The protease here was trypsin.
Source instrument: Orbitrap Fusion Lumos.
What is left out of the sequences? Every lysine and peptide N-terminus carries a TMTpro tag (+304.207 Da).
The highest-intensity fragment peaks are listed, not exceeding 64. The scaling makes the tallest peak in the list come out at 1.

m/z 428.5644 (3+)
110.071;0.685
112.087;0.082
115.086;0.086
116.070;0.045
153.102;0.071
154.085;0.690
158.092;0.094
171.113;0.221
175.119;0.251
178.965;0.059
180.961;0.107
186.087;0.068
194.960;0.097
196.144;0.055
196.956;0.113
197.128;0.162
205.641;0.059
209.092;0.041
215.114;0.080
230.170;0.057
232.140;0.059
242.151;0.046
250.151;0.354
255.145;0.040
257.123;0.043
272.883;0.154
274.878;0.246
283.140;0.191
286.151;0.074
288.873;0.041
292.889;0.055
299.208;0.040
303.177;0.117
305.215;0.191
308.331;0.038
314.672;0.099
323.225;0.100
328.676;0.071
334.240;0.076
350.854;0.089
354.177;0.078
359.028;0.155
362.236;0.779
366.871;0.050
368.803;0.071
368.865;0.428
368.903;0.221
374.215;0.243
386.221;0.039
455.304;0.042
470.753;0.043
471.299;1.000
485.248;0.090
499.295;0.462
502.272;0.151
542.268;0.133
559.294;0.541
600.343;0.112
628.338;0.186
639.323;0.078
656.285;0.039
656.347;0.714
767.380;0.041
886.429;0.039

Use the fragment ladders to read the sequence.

Precursor m/z 428.5644, charge 3+, neutral mass 1282.671 Da.

y series, C-terminal residue first, counted from water plus a proton (19.018):
y1 175.119: +156.101 = R
y2 232.140: +57.021 = G
y3 303.177: +71.037 = A
y4 374.215: +71.038 = A
y5 502.272: +128.057 = Q
y6 559.294: +57.022 = G
y7 656.347: +97.053 = P
Last y ion to MH+: 627.33 = maybe H + W, after taking off the terminal +304.21; order not shown

b series, N-terminal end first, starting from the mass of a proton (1.007):
b1 362.236: +361.229 = G with the terminal +304.21
b2 499.295: +137.059 = H
b3 628.338: +129.043 = E

Calculated mass 1282.670 Da; matched peptide GHEPGQAAGR.

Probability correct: 99%
Peak annotations: 175.119 (y1), 232.140 (y2), 303.177 (y3), 374.215 (y4), 502.272 (y5), 559.294 (y6), 656.347 (y7), 328.676 (y7^2), 362.236 (b1), 499.295 (b2), 250.151 (b2^2), 628.338 (b3), 314.672 (b3^2), 158.092 (y1-NH3), 215.114 (y2-NH3), 286.151 (y3-NH3), 485.248 (y5-NH3), 542.268 (y6-NH3), 639.323 (y7-NH3), 767.380 (y8-H2O), 334.240 (a1), 471.299 (a2), 600.343 (a3), 186.087 (internal GQ), 257.123 (internal GQA), 283.140 (internal PGQ), 354.177 (internal PGQA), 110.071 (H immonium), 112.087 (R-NH3 immonium), 305.215 (intact tag)